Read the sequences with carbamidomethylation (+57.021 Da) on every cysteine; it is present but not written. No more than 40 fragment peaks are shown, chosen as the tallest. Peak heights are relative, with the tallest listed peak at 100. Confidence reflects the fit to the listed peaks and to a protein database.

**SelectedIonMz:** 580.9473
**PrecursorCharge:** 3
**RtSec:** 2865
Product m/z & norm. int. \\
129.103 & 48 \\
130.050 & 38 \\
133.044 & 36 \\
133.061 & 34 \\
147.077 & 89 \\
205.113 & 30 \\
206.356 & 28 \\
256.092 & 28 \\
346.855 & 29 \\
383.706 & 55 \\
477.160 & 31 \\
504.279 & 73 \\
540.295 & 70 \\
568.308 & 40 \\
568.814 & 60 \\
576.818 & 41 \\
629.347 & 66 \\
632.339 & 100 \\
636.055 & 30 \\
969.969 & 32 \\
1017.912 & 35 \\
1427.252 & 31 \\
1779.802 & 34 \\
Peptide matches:
#1 MREIVHIQAGQCGNQ	uncertain, 45%
#2 MREIVHLQAGQCGNQ	uncertain, 45%
I/L variants: identical fragment masses.
Observed mass: 1739.820 Da
Peak labels (top candidate): {"147.08": "y1 +Q", "629.35": "b5", "383.71": "b6^2+ +H", "504.28": "b8^2+ +IQ", "568.31": "b10^2+ +AG", "632.34": "b11^2+ +Q", "130.05": "y1-NH3", "133.04": "Imm-C(cam)"}

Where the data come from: Proteins were digested with Asp-N. Mass spectrometer: Orbitrap Exploris 480. Fragmentation method: HCD.